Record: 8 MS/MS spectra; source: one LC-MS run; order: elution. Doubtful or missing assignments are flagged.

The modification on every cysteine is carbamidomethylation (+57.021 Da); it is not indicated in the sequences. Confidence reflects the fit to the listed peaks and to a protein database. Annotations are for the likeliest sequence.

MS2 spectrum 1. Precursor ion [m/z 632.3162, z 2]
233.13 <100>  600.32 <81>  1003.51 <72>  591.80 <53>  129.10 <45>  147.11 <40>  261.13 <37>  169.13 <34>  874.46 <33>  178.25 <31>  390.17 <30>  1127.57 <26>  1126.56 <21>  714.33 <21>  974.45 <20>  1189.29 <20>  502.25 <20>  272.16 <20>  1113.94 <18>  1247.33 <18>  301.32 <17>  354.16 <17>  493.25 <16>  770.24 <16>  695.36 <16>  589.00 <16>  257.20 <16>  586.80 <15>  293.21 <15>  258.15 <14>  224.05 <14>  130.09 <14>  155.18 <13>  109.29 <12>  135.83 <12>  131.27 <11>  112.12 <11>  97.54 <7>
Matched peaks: 147.11 y1, 874.46 y7, 1003.51 y8, 502.25 y8++, 261.13 b2, 390.17 b3, 129.10 y1-H2O, 130.09 y1-NH3, 258.15 y2-H2O, 493.25 y8-H2O++, 233.13 a2, 600.32 p-CH4SO++
Leading candidate: M[+15.9949]IEENKNLEK (0.90)
Mods: oxidation on M1
Chemical formula: C52H90N14O20S
Explained intensity: 51%
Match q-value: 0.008

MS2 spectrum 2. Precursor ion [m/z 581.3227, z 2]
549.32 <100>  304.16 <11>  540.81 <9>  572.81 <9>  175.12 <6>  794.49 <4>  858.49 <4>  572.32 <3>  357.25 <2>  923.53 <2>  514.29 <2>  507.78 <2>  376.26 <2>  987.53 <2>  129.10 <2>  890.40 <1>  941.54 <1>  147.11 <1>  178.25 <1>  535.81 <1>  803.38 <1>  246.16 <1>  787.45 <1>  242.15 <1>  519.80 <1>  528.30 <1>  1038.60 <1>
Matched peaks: 175.12 y1, 304.16 y2, 858.49 b7, 987.53 b8, 941.54 y8-CH4SO, 794.49 b7-CH4SO, 923.53 b8-CH4SO, 549.32 p-CH4SO++, 572.32 p-H2O++, 572.81 p-NH3++
Leading candidate: RIAM[+15.9949]LKEER (0.90)
Mods: oxidation on M4
Chemical formula: C48H88N16O15S
Explained intensity: 82%
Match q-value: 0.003

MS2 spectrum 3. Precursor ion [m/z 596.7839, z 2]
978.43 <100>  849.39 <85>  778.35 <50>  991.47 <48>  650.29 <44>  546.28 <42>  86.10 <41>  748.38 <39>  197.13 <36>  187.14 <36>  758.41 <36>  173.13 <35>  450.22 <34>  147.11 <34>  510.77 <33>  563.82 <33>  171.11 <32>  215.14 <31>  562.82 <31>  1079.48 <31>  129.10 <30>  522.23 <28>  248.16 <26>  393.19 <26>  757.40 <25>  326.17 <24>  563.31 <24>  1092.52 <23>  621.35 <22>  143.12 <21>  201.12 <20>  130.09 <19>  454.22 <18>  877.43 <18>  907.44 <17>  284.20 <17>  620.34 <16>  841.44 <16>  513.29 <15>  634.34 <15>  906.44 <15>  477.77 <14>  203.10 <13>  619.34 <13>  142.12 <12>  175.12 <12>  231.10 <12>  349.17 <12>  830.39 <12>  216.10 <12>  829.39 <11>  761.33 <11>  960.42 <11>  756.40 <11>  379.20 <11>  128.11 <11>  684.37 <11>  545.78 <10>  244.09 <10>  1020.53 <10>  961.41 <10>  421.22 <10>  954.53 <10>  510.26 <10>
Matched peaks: 175.12 y1, 393.19 y3, 522.23 y4, 650.29 y5, 778.35 y6, 849.39 y7, 978.43 y8, 1079.48 y9, 215.14 b2, 761.33 y6-NH3, 960.42 y8-H2O, 961.41 y8-NH3, 197.13 b2-H2O, 326.17 b3-H2O, 187.14 a2, 86.10 immonium L/I
Leading candidate: LTEAQQESMR (0.75); or LTEAQQEAM[+15.9949]R (0.25)
Different peptides fit this precursor.
Further peaks fit a co-eluting peptide: VTNENAITSDK/2 at m/z 596.29, with 147.11 y1, 201.12 b2, 349.17 y3, 450.22 y4, 634.34 y6, 877.43 y8, 991.47 y9, 1092.52 y10

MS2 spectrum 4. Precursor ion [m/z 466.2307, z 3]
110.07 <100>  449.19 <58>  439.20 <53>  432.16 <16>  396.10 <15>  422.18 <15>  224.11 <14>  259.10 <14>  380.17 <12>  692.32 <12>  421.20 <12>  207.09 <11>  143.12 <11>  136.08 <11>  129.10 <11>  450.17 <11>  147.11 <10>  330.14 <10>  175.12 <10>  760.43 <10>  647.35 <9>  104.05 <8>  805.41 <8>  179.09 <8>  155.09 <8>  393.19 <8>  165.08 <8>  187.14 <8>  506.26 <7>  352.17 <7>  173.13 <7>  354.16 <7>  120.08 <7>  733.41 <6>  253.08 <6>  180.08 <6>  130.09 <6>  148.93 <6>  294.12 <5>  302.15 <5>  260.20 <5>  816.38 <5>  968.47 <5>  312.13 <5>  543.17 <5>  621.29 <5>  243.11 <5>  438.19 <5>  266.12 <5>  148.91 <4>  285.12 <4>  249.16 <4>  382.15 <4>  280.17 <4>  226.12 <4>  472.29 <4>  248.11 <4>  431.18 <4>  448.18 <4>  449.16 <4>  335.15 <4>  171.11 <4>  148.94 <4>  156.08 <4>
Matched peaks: 175.12 y1, 506.26 y4, 621.29 y5, 692.32 y6, 805.41 y7, 968.47 y8, 104.05 immonium M, 110.07 immonium H, 136.08 immonium Y
Leading candidate: MPSLYIADGHHR (0.99)
Mods: none
Chemical formula: C61H93N19O17S
Explained intensity: 25%
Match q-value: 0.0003

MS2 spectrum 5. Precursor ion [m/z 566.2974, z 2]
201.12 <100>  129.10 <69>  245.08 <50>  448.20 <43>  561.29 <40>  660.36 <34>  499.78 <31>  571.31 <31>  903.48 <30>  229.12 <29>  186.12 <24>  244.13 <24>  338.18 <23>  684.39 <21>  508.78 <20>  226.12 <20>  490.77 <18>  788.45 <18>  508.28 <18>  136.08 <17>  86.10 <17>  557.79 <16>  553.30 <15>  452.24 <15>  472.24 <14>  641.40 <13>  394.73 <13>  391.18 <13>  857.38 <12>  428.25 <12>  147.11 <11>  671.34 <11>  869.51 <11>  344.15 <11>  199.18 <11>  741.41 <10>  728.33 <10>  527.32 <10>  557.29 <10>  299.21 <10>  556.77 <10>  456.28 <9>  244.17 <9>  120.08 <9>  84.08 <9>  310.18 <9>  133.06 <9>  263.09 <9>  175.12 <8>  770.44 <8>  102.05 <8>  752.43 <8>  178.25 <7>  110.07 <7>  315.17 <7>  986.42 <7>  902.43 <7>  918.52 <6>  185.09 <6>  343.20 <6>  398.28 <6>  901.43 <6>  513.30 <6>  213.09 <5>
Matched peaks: 263.09 y2, 391.18 y3, 448.20 y4, 561.29 y5, 660.36 y6, 788.45 y7, 394.73 y7++, 903.48 y8, 452.24 y8++, 508.78 y9++, 229.12 b2, 344.15 b3, 472.24 b4, 571.31 b5, 684.39 b6, 741.41 b7, 869.51 b8, 499.78 b9++, 245.08 y2-H2O, 770.44 y7-H2O, 553.30 b5-H2O, 490.77 b9-H2O++, 201.12 a2, 557.29 p-H2O++, 557.79 p-NH3++, 186.12 internal GK, 244.13 internal DK, 299.21 internal LGK, 315.17 internal GKE, 343.20 internal DKV, 398.28 internal KVLG, 428.25 internal LGKE, 456.28 internal LDKV, 84.08 immonium K-NH3, 86.10 immonium L/I, 102.05 immonium E
Leading candidate: DLDKVLGKED (0.99)
Mods: none
Chemical formula: C48H82N12O19
Explained intensity: 68%
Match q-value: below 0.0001

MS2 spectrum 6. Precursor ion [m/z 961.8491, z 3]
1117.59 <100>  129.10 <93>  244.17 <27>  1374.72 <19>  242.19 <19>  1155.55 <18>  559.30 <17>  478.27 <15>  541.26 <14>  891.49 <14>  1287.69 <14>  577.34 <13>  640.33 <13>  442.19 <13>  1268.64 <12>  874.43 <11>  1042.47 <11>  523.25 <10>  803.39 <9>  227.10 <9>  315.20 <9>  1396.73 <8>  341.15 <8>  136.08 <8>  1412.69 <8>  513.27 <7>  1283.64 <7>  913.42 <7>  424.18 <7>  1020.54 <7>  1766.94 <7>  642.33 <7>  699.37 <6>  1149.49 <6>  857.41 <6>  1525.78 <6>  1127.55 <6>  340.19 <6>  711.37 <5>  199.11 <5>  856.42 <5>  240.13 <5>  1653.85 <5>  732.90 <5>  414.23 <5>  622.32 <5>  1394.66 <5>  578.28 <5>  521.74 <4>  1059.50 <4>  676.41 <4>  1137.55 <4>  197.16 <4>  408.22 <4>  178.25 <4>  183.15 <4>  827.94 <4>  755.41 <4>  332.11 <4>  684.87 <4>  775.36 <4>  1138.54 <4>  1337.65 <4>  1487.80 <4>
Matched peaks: 244.17 y2, 315.20 y3, 478.27 y4, 577.34 y5, 676.41 y6, 891.49 y8, 1020.54 y9, 1117.59 y10, 559.30 y10++, 1287.69 y12, 1374.72 y13, 1487.80 y14, 242.19 b2, 1283.64 b11, 642.33 b11++, 1396.73 b12, 755.41 b13++, 1653.85 b15, 1766.94 b16, 129.10 y1-H2O, 199.11 internal PE-CO, 227.10 internal PE, 332.11 internal ESD, 340.19 internal PLE, 341.15 internal PEN, 414.23 internal NTVV, 442.19 internal PENT, 541.26 internal PENTV, 640.33 internal PENTVV, 711.37 internal PLEKNE, 136.08 immonium Y
Leading candidate: LKPLEKNESDELLSGLPENTVVYAPK (0.99)
Mods: none
Chemical formula: C129H211N31O43
Explained intensity: 70%
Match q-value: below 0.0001

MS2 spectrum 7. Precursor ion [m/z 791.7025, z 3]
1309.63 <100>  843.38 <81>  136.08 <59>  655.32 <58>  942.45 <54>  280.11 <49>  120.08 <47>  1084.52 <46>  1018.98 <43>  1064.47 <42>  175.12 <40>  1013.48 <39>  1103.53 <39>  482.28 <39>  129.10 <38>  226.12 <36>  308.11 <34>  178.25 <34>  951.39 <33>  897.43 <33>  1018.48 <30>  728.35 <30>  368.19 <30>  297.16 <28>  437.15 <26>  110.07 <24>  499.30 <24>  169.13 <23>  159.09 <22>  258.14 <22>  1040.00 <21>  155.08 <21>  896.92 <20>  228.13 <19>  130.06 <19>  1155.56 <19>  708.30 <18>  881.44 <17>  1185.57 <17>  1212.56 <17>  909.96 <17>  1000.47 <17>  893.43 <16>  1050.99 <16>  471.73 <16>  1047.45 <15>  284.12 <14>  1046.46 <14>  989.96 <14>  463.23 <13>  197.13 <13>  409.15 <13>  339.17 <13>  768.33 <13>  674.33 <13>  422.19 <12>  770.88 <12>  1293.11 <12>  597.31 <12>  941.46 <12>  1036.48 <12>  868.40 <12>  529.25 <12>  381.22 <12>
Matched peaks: 175.12 y1, 482.28 y4, 597.31 y5, 728.35 y6, 843.38 y7, 422.19 y7++, 942.45 y8, 471.73 y8++, 1013.48 y9, 1084.52 y10, 1155.56 y11, 1309.63 y13, 655.32 y13++, 708.30 b7, 951.39 b9, 1064.47 b10, 1000.47 b10-CH4SO, 1046.46 b10-H2O, 1047.45 b10-NH3, 1036.48 a10, 155.08 internal PG, 226.12 internal PGA, 228.13 internal NL, 297.16 internal PGAA, 368.19 internal PGAAA, 409.15 internal M[+15.9949]GGF, 110.07 immonium H, 120.08 immonium F
Leading candidate: LGEM[+15.9949]GGFENLPGAAAVDMDHVAR (0.99)
Mods: oxidation on M4
Chemical formula: C100H157N29O34S2
Explained intensity: 53%
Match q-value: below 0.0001

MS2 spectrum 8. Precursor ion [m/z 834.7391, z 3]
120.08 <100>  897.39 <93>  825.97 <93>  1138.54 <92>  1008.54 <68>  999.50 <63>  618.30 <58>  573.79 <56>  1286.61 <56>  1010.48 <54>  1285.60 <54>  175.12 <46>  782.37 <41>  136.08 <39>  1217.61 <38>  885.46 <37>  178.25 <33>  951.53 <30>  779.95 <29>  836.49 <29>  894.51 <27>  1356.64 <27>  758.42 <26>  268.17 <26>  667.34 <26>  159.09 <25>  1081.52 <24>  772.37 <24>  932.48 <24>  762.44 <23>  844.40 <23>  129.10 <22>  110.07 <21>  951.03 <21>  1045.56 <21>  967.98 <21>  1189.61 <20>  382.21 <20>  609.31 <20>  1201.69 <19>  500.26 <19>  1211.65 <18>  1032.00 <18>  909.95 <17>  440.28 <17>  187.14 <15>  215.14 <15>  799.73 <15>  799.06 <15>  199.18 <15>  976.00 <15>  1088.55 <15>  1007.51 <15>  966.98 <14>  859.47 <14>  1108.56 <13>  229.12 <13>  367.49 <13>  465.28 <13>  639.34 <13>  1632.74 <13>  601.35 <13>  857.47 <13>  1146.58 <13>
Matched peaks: 175.12 y1, 667.34 y5, 782.37 y6, 897.39 y7, 1010.48 y8, 1081.52 y9, 1138.54 y10, 1285.60 y11, 1356.64 y12, 618.30 b6, 772.37 b8, 885.46 b9, 999.50 b10, 500.26 b10++, 1146.58 b11, 573.79 b11++, 1217.61 b12, 609.31 b12++, 857.47 a9, 1189.61 a12, 229.12 internal ID, 268.17 internal PGL, 382.21 internal PGLN, 120.08 immonium F, 136.08 immonium Y, 1286.61 y11 M+1
Leading candidate: RSGVMSPGLNFAFGAIDDSYIER (0.99)
Mods: none
Chemical formula: C110H168N30O35S
Explained intensity: 56%
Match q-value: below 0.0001

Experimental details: Sample origin: Prevotella intermedia ATCC 25611 = DSM 20706. Recorded for this sample: strain: ATCC 25611. The proteins were cleaved with trypsin. Mass spectrometer: Orbitrap Fusion Lumos.